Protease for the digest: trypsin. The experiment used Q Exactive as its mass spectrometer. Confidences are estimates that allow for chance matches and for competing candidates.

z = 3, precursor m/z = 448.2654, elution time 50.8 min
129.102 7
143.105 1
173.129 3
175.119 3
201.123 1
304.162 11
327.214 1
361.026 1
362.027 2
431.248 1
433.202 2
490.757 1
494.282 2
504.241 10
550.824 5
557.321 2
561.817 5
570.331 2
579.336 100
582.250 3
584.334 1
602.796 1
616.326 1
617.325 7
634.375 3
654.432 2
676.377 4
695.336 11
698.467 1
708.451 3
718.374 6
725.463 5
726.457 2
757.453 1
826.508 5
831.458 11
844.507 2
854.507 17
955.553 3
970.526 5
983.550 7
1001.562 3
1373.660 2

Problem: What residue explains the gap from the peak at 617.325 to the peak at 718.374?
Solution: A gap of 101.049 fits threonine (T), residue mass 101.048.

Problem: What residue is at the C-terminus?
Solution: Arginine, i.e. R.

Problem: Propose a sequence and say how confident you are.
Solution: GKGIRLTIAEER
Chance of being right: 99%

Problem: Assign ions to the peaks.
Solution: y10^2+ (579.336); y7 (831.458); y2 (304.162); y4 (504.241); y5 (617.325); y6 (718.374); y8-17 (970.526); y9^2+ (550.824); y11-18^2+ (634.375); y1 (175.119); b7-18 (708.451); y8^2+ (494.282); y3 (433.202); y10-18^2+ (570.331); b7 (726.457); internal GIR (327.214); a7 (698.467)

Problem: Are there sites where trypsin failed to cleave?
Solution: 2 altogether: after K2 and R5.

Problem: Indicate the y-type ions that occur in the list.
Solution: y1, y2, y3, y4, y5, y6, y7, y8, y9 and y10.

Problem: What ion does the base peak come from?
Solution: The ion at m/z 579.336 is y10^2+, corresponding to the last 10 residues (GIRLTIAEER), charge 2+.